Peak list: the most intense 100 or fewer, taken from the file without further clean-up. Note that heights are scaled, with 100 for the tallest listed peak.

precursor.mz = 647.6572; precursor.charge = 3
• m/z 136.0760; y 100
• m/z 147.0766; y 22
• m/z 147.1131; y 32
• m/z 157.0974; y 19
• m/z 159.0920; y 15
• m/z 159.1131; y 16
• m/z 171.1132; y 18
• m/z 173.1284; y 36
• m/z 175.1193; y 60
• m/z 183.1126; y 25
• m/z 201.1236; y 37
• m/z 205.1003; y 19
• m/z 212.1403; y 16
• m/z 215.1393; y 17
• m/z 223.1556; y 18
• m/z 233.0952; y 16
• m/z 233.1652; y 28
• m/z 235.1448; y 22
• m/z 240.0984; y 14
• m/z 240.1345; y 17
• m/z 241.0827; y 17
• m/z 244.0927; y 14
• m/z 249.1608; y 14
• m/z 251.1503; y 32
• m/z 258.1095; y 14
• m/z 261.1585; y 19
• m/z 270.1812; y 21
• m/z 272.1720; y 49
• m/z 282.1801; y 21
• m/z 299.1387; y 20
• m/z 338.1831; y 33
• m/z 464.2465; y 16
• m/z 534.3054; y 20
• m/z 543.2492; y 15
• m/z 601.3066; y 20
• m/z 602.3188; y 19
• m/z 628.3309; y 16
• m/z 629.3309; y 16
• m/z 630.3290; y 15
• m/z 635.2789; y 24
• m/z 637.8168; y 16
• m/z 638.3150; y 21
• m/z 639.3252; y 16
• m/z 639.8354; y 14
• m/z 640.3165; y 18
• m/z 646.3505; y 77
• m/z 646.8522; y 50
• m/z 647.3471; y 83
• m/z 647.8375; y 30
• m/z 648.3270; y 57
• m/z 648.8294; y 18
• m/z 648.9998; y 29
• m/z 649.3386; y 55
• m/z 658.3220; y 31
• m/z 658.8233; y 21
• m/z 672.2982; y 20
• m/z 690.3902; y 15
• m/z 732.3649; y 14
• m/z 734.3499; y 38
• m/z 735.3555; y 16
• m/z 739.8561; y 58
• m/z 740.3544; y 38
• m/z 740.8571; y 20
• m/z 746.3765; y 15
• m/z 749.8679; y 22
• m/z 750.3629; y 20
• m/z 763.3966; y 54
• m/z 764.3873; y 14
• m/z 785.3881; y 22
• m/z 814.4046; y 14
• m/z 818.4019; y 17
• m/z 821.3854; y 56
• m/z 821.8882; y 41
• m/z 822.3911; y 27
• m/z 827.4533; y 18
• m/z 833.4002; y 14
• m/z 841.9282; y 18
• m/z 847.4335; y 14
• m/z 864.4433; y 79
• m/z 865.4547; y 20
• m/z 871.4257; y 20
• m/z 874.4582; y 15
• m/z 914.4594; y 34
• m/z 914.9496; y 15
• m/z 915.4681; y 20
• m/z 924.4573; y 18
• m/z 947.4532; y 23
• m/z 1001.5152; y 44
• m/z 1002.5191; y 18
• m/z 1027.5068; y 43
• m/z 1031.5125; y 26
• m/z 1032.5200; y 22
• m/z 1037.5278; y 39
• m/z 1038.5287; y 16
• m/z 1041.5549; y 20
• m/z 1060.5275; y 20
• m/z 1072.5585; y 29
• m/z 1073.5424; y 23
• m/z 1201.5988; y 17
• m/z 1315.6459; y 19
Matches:
1) ISVYYNEASSHK[+27.9949]YVPR 0.85
Elemental formula: C88H129N23O27
Calculated monoisotopic mass: 1939.9428 Da
Error: +3.6 ppm
Explained intensity: 31%
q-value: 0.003
Order taken from the database: I1-S2, Y13-V14
What each peak is:
* 136.08 = Y immonium
* 173.13 = a2
* 175.12 = y1
* 183.11 = b2-H2O
* 201.12 = b2
* 272.17 = y2
* 282.18 = b3-H2O
* 534.31 = y4
* 601.31 = y10++
* 658.32 = y11++
* 658.82 = y11++ M+1
* 690.39 = y5
* 739.86 = y12++
* 740.35 = y12++ M+1
* 740.86 = y12++ M+2
* 821.39 = y13++
* 821.89 = y13++ M+1
* 822.39 = y13++ M+2
* 827.45 = y6
* 1001.52 = y8
* 1002.52 = y8 M+1
* 1072.56 = y9
* 1201.60 = y10
* 1315.65 = y11

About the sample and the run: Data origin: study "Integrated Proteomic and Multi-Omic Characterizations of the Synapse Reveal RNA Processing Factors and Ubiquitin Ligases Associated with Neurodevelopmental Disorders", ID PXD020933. Species in the dataset: Homo sapiens and Mus musculus. Experimental condition: strain: hiPSC-derived induced neurons; material: induced neurons; time: 3 weeks; extract: postsynaptic density fraction. enzyme=trypsin. MS instrument: Q Exactive | fragmentation: HCD.